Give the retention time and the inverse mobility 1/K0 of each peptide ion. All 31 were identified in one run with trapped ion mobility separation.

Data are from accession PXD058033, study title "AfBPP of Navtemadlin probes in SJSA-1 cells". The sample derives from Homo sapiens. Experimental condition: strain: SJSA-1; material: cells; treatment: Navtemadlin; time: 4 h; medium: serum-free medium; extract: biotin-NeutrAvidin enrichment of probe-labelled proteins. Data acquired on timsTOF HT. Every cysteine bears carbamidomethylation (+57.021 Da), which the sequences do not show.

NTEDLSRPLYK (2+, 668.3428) RT 7.0 min; 1/K0 = 0.989
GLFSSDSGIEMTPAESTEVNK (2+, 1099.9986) RT 14.3 min; 1/K0 = 1.214
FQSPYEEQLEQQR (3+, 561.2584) RT 9.2 min; 1/K0 = 0.902
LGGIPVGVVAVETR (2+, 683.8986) RT 14.5 min; 1/K0 = 0.998
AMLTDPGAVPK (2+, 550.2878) RT 8.1 min; 1/K0 = 0.904
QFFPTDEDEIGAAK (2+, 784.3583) RT 11.8 min; 1/K0 = 1.103
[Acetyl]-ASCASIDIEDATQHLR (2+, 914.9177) RT 14.9 min; 1/K0 = 1.227
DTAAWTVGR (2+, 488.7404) RT 7.8 min; 1/K0 = 0.864
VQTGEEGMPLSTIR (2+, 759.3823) RT 9.5 min; 1/K0 = 1.054
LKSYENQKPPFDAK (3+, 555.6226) RT 6.1 min; 1/K0 = 0.867
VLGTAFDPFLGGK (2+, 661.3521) RT 17.7 min; 1/K0 = 0.981
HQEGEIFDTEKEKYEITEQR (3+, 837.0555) RT 8.1 min; 1/K0 = 1.069
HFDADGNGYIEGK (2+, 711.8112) RT 6.7 min; 1/K0 = 1.012
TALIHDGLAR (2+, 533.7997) RT 7.4 min; 1/K0 = 0.918
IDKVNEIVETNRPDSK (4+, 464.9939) RT 6.9 min; 1/K0 = 0.858
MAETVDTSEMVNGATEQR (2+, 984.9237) RT 9.1 min; 1/K0 = 1.163
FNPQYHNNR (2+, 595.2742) RT 3.5 min; 1/K0 = 0.927
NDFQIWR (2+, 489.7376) RT 12.2 min; 1/K0 = 0.873
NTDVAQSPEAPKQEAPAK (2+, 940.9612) RT 4.2 min; 1/K0 = 1.166
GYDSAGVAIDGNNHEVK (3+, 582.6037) RT 6.7 min; 1/K0 = 0.910
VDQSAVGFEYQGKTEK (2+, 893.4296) RT 7.1 min; 1/K0 = 1.225
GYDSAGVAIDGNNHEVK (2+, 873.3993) RT 6.7 min; 1/K0 = 1.225
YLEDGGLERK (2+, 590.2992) RT 5.6 min; 1/K0 = 0.929
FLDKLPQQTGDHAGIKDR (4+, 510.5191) RT 7.6 min; 1/K0 = 0.877
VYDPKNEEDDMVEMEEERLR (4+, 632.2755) RT 11.8 min; 1/K0 = 0.931
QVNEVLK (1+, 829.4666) RT 4.8 min; 1/K0 = 1.183
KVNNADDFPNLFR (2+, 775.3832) RT 12.2 min; 1/K0 = 1.081
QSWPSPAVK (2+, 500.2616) RT 7.8 min; 1/K0 = 0.890
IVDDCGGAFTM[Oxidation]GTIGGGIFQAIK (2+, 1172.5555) RT 18.6 min; 1/K0 = 1.268
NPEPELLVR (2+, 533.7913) RT 9.5 min; 1/K0 = 0.911
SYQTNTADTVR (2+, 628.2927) RT 4.1 min; 1/K0 = 0.975